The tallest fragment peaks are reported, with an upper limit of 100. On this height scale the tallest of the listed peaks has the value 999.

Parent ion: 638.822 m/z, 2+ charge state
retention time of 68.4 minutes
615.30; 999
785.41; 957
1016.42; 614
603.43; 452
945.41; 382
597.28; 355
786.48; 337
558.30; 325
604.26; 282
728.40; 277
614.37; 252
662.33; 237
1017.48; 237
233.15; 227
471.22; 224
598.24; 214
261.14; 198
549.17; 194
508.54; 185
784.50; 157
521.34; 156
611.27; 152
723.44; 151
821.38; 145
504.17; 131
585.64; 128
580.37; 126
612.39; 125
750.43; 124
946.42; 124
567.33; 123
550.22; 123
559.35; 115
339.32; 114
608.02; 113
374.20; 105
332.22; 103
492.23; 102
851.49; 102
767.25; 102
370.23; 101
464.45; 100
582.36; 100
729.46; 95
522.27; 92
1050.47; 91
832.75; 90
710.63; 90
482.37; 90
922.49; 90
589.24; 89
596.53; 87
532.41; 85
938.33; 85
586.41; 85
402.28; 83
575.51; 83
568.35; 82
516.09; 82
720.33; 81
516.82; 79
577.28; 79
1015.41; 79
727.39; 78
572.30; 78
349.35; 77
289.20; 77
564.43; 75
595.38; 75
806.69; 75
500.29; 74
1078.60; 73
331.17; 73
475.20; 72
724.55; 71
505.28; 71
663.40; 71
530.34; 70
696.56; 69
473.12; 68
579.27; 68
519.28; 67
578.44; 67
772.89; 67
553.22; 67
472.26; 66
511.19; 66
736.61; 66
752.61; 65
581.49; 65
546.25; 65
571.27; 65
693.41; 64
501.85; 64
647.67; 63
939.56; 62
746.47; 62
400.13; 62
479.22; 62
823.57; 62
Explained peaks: 233.15 (a2), 261.14 (b2), 332.22 (b3), 370.23 (y3), 471.22 (y4), 472.26 (y4 iso1), 492.23 (b4), 521.34 (a5), 549.17 (b5), 558.30 (y5), 559.35 (y5 iso1), 582.36 (y11^2), 615.30 (y6), 662.33 (b6), 663.40 (b6 iso1), 728.40 (y7), 729.46 (y7 iso1), 785.41 (y8), 786.48 (y8 iso1), 945.41 (y9), 946.42 (y9 iso1), 1016.42 (y10), 1017.48 (y10 iso1)
Interpretation: LFAC[+57.0215]GIGSTANR[+10.0083]
Confidence: 0.99
Modified residues: carbamidomethylation on C4 and a heavy SILAC label on R12
Calculated mass: 1275.6269 Da
From protein: Protein mono-ADP-ribosyltransferase PARP4 (PARP4, Q9UKK3)
Residues: 999-1010
Taxon: Homo sapiens
Neutral mass: 1275.629 Da
Residues whose order the peaks leave open: A10-R12

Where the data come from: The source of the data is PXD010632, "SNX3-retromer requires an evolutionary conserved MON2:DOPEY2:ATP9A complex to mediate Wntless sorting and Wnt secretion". The sample was sourced from Homo sapiens. The protease used was trypsin. Fragmentation: CID; instrument: LTQ Orbitrap Velos. Fragment tolerance: 0.5 m/z.